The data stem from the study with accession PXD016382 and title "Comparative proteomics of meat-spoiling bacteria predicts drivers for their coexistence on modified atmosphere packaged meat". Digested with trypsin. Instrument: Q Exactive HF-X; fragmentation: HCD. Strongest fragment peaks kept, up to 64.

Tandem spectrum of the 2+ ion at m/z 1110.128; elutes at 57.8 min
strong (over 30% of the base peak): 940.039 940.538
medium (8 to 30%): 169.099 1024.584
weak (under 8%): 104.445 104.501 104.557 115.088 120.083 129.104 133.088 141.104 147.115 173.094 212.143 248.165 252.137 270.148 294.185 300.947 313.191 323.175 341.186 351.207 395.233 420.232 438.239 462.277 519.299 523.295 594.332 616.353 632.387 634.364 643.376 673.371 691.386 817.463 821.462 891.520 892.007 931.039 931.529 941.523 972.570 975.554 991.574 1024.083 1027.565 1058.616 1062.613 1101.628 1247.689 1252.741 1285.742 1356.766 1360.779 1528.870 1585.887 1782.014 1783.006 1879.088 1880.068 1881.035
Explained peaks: 147.115 y1 +K | 248.165 y2 +T | 395.233 y3 +F | 523.295 y4 +Q | 594.332 y5 +A | 821.462 y7 +NI | 991.574 y9 +GI | 1062.613 y10 +A | 1247.689 y12 +GQ | 1360.779 y13 +L | 1528.870 y15 +PA | 1585.887 y16 +G | 1782.014 y18 +PV | 940.039 y19(2+) +P | 975.554 y20(2+) +A | 1024.083 y21(2+) +P | 173.094 b2 +AT | 270.148 b3 +P | 341.186 b4 +A | 438.239 b5 +P | 634.364 b7 +PV | 691.386 b8 +G | 972.570 b11 +PAL | 129.104 y1-H2O | 931.039 y19-H2O(2+) | 931.529 y19-NH3(2+) | 252.137 b3-H2O | 323.175 b4-H2O | 420.232 b5-H2O | 616.353 b7-H2O | 673.371 b8-H2O | 313.191 a4 | 141.104 internal PA-CO | 169.099 internal PA | 294.185 internal PPV | 351.207 internal PPVG | 462.277 internal PAPPV | 519.299 internal PAPPVG | 120.083 F immonium | 940.538 y19(2+) 13C | 1024.584 y21(2+) 13C | 1783.006 y18 13C
Ranked matches:
  ATPAPPVGPALGQAGINIAQFTK	99%
Modifications: none; Monoisotopic mass: 2218.2110 Da; Share of listed intensity explained: 87%; Cleavages seen: 16 of 22; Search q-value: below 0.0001; Measured neutral mass: 2218.241 Da; Order taken from the database: A1-T2, P6-V7, P9-A10, G12-Q13, G15-I16, N17-I18